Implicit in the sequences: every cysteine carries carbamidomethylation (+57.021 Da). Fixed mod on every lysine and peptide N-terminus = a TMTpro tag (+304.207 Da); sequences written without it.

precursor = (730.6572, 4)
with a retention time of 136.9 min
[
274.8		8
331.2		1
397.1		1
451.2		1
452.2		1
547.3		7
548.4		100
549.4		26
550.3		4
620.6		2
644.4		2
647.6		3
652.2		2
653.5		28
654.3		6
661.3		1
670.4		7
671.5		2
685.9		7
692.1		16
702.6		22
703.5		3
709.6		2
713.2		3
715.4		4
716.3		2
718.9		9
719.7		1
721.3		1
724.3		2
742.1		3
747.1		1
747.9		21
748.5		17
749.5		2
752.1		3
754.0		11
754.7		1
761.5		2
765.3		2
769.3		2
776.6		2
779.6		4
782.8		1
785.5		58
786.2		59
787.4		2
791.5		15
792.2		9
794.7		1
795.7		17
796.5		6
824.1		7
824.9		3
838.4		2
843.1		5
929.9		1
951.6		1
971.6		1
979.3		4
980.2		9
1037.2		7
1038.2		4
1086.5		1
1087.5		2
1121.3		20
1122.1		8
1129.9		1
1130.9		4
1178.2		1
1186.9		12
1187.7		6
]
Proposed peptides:
1. FSMPGFKGEGPDVDVSLPK (99%)
Modified residues: only the fixed ones
Chemical formula: C115[13C]21H214N24[15N]6O37S
Calculated monoisotopic mass: 2918.6034 Da
Precursor mass error: -1.3 ppm
Bond coverage: 7 of 18
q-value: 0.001
From protein: Neuroblast differentiation-associated protein AHNAK (AHNAK, Q09666)
Protein positions: 4788-4806
Precursor neutral mass: 2918.600 Da
Residues whose order the peaks leave open: F1-M3, P4-K7, G8-E9, P11-D14, S16-L17, P18-K19
Peak assignments: y(2) 2+ at 274.8; y(2) at 548.4; y(2) isotope at 549.4; b(3) at 670.4; b(3) isotope at 671.5; b(7) 2+ at 702.6; y(4) at 748.5; b(9) 2+ at 795.7; b(10) 2+ at 824.1; b(14) 2+ at 1037.2; b(16)-H2O 2+ at 1121.3; b(17) 2+ at 1186.9

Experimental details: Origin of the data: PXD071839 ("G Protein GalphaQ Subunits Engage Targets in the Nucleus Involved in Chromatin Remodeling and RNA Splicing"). The sample analysed here came from Homo sapiens. The sample: strain: HEK293A; material: cells; extract: streptavidin pulldown of biotinylated proteins; multiplexed conditions: Galphaq(Q209L)-TurboID, Galphaq(wild type)-TurboID, TurboID-CaaX control. Cleaved with trypsin. The fragmentation method was CID, and the measurements were made on Orbitrap Fusion. Fragment masses are of low resolution, good to about 0.5 m/z.